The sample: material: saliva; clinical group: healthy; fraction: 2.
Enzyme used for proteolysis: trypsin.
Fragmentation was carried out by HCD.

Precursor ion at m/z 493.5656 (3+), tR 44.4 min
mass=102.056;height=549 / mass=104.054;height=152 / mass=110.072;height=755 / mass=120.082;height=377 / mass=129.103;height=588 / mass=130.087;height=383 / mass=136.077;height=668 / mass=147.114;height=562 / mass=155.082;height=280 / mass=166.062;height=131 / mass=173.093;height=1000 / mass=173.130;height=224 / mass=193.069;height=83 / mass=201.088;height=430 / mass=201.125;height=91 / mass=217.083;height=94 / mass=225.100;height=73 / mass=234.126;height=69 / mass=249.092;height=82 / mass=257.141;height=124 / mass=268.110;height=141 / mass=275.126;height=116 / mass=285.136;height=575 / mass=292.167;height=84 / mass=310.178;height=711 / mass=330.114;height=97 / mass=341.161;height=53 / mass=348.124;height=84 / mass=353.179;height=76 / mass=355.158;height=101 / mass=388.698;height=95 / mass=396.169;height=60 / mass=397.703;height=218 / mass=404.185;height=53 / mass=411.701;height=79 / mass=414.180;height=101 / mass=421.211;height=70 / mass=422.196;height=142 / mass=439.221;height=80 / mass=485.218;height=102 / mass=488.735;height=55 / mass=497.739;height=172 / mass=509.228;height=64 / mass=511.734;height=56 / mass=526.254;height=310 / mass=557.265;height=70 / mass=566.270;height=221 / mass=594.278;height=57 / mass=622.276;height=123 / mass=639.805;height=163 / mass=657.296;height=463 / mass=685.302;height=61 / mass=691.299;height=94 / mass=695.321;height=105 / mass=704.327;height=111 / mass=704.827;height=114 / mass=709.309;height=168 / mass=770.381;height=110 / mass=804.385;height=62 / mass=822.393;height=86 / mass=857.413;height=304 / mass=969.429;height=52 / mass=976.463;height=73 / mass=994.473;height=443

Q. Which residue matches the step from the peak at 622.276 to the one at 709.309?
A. A gap of 87.033 fits serine (S), residue mass 87.032.

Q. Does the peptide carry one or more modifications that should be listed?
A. Modified: yes (deamidation on Q10).

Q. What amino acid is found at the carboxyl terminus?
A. Lysine, i.e. K.

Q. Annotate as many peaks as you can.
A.
a2: 173.093
H immonium: 110.072
y2: 310.178
Y immonium: 136.077
y1-H2O: 129.103
int. FH: 285.136
y1: 147.114
E immonium: 102.056
y5: 657.296
y8: 994.473
b2: 201.088
y1-NH3: 130.087
F immonium: 120.082
y4: 526.254
y7: 857.413
int. SI-CO: 173.130
y9^2: 566.270
y8^2: 497.739
b6: 709.309
y10^2: 639.805
M immonium: 104.054
y3-NH3: 422.196
int. FH-CO: 257.141
b5: 622.276
int. HH: 275.126
y11^2 iso1: 704.827
y11^2: 704.327
y6: 770.381
y11-H2O^2: 695.321
b4: 485.218
b6^2: 355.158
int. EFH: 414.180
int. MSQ(+0.98)-H2O: 330.114
int. SQ(+0.98): 217.083
b6-H2O: 691.299
int. SI: 201.125
b7: 822.393
int. MSQ(+0.98): 348.124
y2-H2O: 292.167
y3: 439.221
b7^2: 411.701
y8-H2O: 976.463
int. HS: 225.100
y3-H2O: 421.211
y9-H2O^2: 557.265
y4-NH3: 509.228
b7-H2O: 804.385
int. EFH-H2O: 396.169
a5: 594.278
b9-H2O^2: 511.734
y8-H2O^2: 488.735

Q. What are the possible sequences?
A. AEFHHSIMSQ(+0.98)YK
Assignment confidence: 99%